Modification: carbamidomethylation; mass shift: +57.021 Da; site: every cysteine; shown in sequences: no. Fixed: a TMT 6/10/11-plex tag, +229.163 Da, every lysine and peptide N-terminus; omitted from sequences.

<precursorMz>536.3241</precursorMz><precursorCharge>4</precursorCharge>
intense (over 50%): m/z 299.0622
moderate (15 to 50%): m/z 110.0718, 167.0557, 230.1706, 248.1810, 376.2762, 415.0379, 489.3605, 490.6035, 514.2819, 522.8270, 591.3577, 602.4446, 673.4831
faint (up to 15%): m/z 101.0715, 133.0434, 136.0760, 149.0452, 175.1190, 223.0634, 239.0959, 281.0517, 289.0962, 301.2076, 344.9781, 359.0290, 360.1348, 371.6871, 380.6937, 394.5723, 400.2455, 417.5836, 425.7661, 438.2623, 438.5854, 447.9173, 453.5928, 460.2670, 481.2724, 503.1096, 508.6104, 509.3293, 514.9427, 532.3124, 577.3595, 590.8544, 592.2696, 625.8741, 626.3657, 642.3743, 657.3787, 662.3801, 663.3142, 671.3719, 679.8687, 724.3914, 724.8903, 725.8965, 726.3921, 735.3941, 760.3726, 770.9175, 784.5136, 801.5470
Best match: KNITEHCQALIK - 99%
Formula: C86[13C]12H167N22[15N]3O25S
Theoretical neutral mass: 2141.2599 Da
Error: +3.4 ppm
Matched intensity: 50%
Bonds covered: 8 of 11
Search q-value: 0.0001
Peak assignments:
  376.2762 y1
  489.3605 y2
  602.4446 y3
  673.4831 y4
  801.5470 y5
  481.2724 y10³⁺
  522.8270 b5²⁺
  591.3577 b6²⁺
  394.5723 b6³⁺
  671.3719 b7²⁺
  447.9173 b7³⁺
  735.3941 b8²⁺
  490.6035 b8³⁺
  770.9175 b9²⁺
  514.2819 b9³⁺
  784.5136 y5-NH3
  726.3921 b8-H2O²⁺
  289.0962 CQ internal
  360.1348 CQA internal
  101.0715 Q immonium
  110.0718 H immonium
  133.0434 C(cam) immonium
  230.1706 whole tag

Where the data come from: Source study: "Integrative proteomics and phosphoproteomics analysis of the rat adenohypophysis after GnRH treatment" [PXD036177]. This one is from Rattus norvegicus. Conditions of this sample: material: adenohypophysis; multiplexed conditions: negative control and GnRH (gonadorelin) treated. The proteins were cleaved with trypsin. Recorded with HCD fragmentation (instrument: Q Exactive HF).